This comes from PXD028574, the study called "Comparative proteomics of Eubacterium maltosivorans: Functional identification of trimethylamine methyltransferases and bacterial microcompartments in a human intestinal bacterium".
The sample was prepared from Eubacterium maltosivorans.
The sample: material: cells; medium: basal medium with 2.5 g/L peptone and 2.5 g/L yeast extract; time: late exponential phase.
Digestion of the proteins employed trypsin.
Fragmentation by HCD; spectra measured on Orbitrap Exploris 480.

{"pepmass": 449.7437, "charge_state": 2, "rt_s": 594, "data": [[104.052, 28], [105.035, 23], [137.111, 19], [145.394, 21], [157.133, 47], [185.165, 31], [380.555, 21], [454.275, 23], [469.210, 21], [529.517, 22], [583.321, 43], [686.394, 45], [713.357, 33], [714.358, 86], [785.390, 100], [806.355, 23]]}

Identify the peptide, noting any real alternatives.
LAMEHGLK
Posterior probability: 99%

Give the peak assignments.
- 454.275: y4
- 583.321: y5
- 714.358: y6
- 785.390: y7
- 157.133: a2
- 104.052: imm(M)